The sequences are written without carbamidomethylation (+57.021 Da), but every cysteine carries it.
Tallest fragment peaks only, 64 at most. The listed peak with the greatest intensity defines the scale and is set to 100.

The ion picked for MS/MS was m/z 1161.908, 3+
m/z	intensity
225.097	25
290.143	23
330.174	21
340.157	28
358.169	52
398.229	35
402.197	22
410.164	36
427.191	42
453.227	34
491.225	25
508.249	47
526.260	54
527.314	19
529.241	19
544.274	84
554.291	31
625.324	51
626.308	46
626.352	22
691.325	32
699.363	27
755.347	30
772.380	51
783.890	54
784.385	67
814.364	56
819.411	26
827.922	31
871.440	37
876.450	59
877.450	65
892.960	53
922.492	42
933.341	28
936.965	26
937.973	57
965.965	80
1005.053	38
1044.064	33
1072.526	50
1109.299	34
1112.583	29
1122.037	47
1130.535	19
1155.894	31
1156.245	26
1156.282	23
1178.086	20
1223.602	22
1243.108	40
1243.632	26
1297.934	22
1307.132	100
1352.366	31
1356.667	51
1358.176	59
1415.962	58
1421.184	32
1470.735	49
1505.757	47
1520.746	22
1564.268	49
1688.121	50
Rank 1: AANTSVVEVEEIVDVGSFAPEDIHVPNIYVDR (fairly confident)
Matched intensity: 47%; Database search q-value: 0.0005; Protein: 3-oxoacid CoA-transferase (OXCT2, A0A9L0S1J1); Species: Equus caballus; Measured neutral mass: 3482.702 Da; Order taken from the database: A1-T4, S5-V6, I12-S17, P20-I23, H24-V25, P26-V30, D31-R32
Fragment matches:
290.143 y2
876.450 y7
1112.583 y9
783.890 y13 2+
819.411 y14 2+
892.960 y15 2+
1178.086 y21 2+
1307.132 y23 2+
1356.667 y24 2+
1421.184 y25 2+
1470.735 y26 2+
358.169 b4
544.274 b6
772.380 b8
871.440 b9
340.157 b4-H2O
427.191 b5-H2O
526.260 b6-H2O
625.324 b7-H2O
626.308 b7-NH3
755.347 b8-NH3
330.174 a4
1155.894 p-H2O 3+
1156.245 p-NH3 3+
402.197 internal-NTSV
784.385 y13 2+ isotope
877.450 y7 isotope

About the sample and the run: The sample is from Equus caballus. The sample: material: spermatozoa; method: reversed-phase UHPLC, positive ESI, Q-TOF, auto MS/MS, label-free. Digest: trypsin. Dissociation method: CID.